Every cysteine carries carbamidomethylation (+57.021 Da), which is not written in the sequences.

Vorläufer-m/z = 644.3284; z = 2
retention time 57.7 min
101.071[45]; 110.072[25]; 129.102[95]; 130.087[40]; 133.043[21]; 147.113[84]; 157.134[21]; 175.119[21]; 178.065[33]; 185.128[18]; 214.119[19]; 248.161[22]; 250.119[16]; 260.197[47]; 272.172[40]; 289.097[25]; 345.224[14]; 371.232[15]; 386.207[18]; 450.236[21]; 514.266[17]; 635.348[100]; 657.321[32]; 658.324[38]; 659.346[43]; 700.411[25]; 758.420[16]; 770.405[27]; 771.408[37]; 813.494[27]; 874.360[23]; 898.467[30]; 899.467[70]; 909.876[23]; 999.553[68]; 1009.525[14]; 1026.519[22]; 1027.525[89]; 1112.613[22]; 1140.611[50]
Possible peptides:
1. CQN[+0.9840]ALQQVVAR 0.70
Fragment matches: 175.119 y1+ | 345.224 y3+ | 700.411 y6+ | 813.494 y7+ | 999.553 y9+ | 289.097 b2+ | 133.043 a1+ | 101.071 immonium Q

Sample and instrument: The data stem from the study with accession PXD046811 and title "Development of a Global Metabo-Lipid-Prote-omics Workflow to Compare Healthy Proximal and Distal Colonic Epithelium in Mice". Organism(s): Mus musculus. The sample: genotype: wild type; health: healthy. Cleaved with trypsin. MS/MS on Q Exactive HF-X, fragmentation by HCD.